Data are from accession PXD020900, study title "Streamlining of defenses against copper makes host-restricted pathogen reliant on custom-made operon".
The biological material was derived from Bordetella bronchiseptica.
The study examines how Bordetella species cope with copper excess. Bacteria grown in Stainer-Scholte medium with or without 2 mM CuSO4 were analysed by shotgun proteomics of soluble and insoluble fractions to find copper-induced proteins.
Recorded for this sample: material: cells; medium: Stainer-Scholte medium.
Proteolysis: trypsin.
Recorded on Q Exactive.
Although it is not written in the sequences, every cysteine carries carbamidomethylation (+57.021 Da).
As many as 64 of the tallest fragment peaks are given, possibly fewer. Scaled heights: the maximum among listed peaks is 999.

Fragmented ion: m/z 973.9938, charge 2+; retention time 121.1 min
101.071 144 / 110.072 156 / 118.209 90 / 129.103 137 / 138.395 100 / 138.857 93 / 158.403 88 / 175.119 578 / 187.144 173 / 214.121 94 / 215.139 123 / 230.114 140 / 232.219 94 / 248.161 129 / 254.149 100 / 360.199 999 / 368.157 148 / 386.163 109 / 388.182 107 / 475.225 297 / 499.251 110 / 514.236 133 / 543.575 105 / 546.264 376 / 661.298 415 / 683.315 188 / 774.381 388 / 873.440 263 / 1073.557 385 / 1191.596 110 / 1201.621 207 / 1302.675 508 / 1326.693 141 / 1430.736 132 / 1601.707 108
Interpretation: LTGSGTQTQVTVLDAN(deam)GQR
Assignment confidence: 98%
Precursor error: +1.3 ppm
Bond coverage: 12 of 18
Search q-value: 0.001
Protein match: NlpB/DapX lipoprotein domain protein (L490_1485, A0ABR4RCK1)
Organism: Bordetella bronchiseptica
Residues the ladder does not order: L1-T2, G3-T6, V10-T11, G17-Q18
Labelled peaks:
175.119 y1
360.199 y3
475.225 y4
546.264 y5
661.298 y6
774.381 y7
873.440 y8
1073.557 y10
1201.621 y11
1302.675 y12
1430.736 y13
215.139 b2
254.149 b3-H2O
499.251 b6-H2O
187.144 a2
230.114 internal-TQ
388.182 internal-GTQT
101.071 immonium Q